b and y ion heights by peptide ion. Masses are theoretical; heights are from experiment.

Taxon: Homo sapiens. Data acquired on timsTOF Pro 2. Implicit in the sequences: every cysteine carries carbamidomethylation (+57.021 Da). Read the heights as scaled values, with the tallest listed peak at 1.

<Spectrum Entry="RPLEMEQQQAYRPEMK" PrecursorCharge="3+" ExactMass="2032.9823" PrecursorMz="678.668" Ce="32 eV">
<mz>254.1611 278.1533 496.2878 504.2487 506.7477 606.2955 627.3283 660.3497 704.3379 756.3709 765.8777 823.4131 878.9254 884.4294 894.4502 944.4456 1012.4880 1022.5088 1150.5674 1211.5837</mz>
<intensity>0.337 1.000 0.222 0.510 0.691 0.465 0.551 0.370 0.350 0.271 0.461 0.304 0.325 0.379 0.564 0.375 0.132 0.317 0.342 0.502</intensity>
<ion>"b2" "y2" "b4" "y4" "b8++" "b10++" "b5" "y5" "y11++" "b6" "b12++" "y6" "b14++" "b7" "y7" "b15++" "b8" "y8" "y9" "b10"</ion>
</Spectrum>

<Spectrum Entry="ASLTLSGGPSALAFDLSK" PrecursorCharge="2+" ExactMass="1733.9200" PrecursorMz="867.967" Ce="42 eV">
<mz>373.2082 462.2558 573.3243 680.3614 687.3672 1048.5674 1105.5887 1126.6102 1162.6102 1249.6423 1362.7263</mz>
<intensity>0.956 0.918 0.741 0.570 0.911 0.422 0.956 0.341 0.511 1.000 0.141</intensity>
<ion>"b4" "y4" "b6" "y6" "b8" "y10" "y11" "b13" "y12" "y13" "y14"</ion>
</Spectrum>

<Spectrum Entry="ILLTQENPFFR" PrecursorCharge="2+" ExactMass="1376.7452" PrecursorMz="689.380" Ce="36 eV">
<mz>227.1754 322.1874 340.2595 441.3072 469.2558 566.3085 569.3657 680.3515 698.4083 809.3940 812.4512 909.5040 937.4526 1038.5004 1056.5724 1151.5844 1264.6685</mz>
<intensity>0.311 0.167 0.483 0.195 0.284 1.000 0.214 0.892 0.199 0.830 0.106 0.182 0.479 0.816 0.282 0.405 0.148</intensity>
<ion>"b2" "y2" "b3" "b4" "y3" "y4" "b5" "y5" "b6" "y6" "b7" "b8" "y7" "y8" "b9" "y9" "y10"</ion>
</Spectrum>

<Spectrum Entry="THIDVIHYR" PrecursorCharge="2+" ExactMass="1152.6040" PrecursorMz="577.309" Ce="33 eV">
<mz>338.1823 352.1979 467.2249 475.2412 566.2933 588.3253 679.3774 687.3937 802.4206 915.5047</mz>
<intensity>0.383 0.913 0.577 0.819 0.685 0.618 0.436 0.853 1.000 0.490</intensity>
<ion>"y2" "b3" "b4" "y3" "b5" "y4" "b6" "y5" "y6" "y7"</ion>
</Spectrum>

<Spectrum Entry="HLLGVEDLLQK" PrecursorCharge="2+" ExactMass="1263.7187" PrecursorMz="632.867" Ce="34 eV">
<mz>251.1503 275.1714 364.2343 388.2554 501.3395 520.3242 649.3668 745.4091 764.3937 844.4775 877.4778 901.4989 990.5618 1014.5830 1118.6205 1127.6670</mz>
<intensity>0.866 0.874 0.588 0.529 0.992 0.765 0.529 0.672 0.992 0.714 0.731 0.958 1.000 0.706 0.672 0.899</intensity>
<ion>"b2" "y2" "b3" "y3" "y4" "b5" "b6" "y6" "b7" "y7" "b8" "y8" "b9" "y9" "b10" "y10"</ion>
</Spectrum>

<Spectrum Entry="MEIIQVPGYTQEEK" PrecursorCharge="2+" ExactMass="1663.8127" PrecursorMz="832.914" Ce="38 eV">
<mz>276.1554 374.1744 487.2585 615.3171 714.3855 854.3890 951.4418 1031.5231 1050.5103 1178.5688 1291.6528</mz>
<intensity>0.671 0.280 0.048 0.556 0.720 0.116 1.000 0.338 0.275 0.411 0.348</intensity>
<ion>"y2" "b3" "b4" "b5" "b6" "y7" "y8" "b9" "y9" "y10" "y11"</ion>
</Spectrum>

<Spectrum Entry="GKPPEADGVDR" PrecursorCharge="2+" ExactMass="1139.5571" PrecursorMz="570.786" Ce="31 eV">
<mz>446.2358 561.2627 632.2998 858.3952 955.4479 966.4527</mz>
<intensity>0.888 1.000 0.552 0.629 0.379 0.698</intensity>
<ion>"y4" "y5" "y6" "y8" "y9" "b10"</ion>
</Spectrum>

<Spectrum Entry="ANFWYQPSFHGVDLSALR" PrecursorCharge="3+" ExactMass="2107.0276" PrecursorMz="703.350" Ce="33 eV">
<mz>333.1557 519.2350 559.3562 649.8462 674.3832 682.2984 713.8755 773.4516 795.4072 830.4730 888.4468 961.9810 1114.6003</mz>
<intensity>0.619 0.530 0.563 1.000 0.718 0.387 0.900 0.580 0.597 0.785 0.663 0.608 0.575</intensity>
<ion>"b3" "b4" "y5" "y12++" "y6" "b5" "y13++" "y7" "y14++" "y8" "y15++" "y16++" "y10"</ion>
</Spectrum>